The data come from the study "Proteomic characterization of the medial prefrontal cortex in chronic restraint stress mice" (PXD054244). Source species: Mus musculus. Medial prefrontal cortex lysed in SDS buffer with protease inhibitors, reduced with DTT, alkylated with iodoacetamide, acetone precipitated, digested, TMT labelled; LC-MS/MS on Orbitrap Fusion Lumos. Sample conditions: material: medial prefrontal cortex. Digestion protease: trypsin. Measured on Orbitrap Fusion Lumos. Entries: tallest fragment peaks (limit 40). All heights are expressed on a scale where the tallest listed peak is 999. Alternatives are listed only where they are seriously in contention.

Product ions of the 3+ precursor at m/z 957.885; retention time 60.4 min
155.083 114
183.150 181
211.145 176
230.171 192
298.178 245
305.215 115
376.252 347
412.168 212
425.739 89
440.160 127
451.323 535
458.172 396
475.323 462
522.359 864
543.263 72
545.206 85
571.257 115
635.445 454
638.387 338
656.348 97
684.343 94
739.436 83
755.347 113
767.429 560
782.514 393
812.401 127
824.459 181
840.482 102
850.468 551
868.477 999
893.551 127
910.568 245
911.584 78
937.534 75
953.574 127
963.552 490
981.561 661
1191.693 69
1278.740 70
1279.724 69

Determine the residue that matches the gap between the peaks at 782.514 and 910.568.
The step is 128.054; glutamine (Q) has residue mass 128.059 and matches it.

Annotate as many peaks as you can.
451.323 [y1 +K(tmtpro)] | 522.359 [y2 +A] | 635.445 [y3 +I] | 782.514 [y4 +F] | 910.568 [y5 +Q] | 376.252 [b1 +(tmtpro)-A] | 475.323 [b2 +V] | 638.387 [b3 +Y] | 767.429 [b4 +E] | 868.477 [b5 +T] | 981.561 [b6 +I] | 1191.693 [b8 +PL] | 1278.740 [b9 +S] | 893.551 [y5-NH3] | 937.534 [y15-NH3++] | 850.468 [b5-H2O] | 963.552 [b6-H2O] | 739.436 [a4] | 840.482 [a5] | 155.083 [int(PG)] | 183.150 [int(IP-CO)] | 211.145 [int(IP)] | 298.178 [int(PLS)] | 458.172 [int(PGMGD)] | 571.257 [int(PGMGDL)] | 305.215 [cleaved tag]

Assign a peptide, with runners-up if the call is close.
(tmtpro)-AVYETIPLSPGMGDLLQFIAK(tmtpro) 99%

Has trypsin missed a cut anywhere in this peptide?
The peptide contains none.

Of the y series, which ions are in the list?
y1, y2, y3, y4 and y5.